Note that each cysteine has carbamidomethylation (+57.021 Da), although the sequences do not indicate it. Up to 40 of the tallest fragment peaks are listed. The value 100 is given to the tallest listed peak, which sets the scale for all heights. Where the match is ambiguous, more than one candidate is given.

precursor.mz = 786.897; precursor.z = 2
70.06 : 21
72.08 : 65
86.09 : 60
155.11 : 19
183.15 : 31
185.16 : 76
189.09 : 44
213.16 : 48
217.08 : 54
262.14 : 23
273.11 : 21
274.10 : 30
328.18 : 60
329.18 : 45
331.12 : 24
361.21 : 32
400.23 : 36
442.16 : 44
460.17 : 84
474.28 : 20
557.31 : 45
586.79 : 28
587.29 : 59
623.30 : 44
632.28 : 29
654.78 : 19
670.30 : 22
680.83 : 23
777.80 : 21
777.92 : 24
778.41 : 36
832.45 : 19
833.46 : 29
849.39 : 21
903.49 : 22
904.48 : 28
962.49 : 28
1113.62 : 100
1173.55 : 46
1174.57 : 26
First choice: SEGGEPLACVVIVDK 99%
Mods: only the fixed ones | Elemental formula: C67H113N17O24S | Matched intensity: 47% | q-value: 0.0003 | Organism: Haloferax mediterranei | Stretches of unproven order: S1-E2, P6-L7, C9-V11, D14-K15
Peak assignments:
mz,ion
262.14,y2
361.21,y3
474.28,y4
832.45,y7
903.49,y8
1113.62,y10
557.31,y10²⁺
217.08,b2
274.10,b3
331.12,b4
460.17,b5
670.30,b7
442.16,b5-H2O
189.09,a2
70.06,immonium P
72.08,immonium V
86.09,immonium L/I

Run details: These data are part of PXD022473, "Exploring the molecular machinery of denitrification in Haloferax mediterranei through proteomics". organism=Haloferax mediterranei ATCC 33500. Sample conditions: strain: R-4 (ATCC 33500); material: membrane fraction (detergent micelles); genotype: wild type; treatment: anaerobic with 50 mM nitrate (denitrifying); time: 6 days anaerobic incubation; medium: 20% salt water with 0.5% yeast extract; extract: Triton X-100 solubilised membrane proteins; method: reversed-phase peptide LC, positive ESI QTOF, Auto MS/MS. Protein digestion was performed with trypsin. Precursors were fragmented using CID.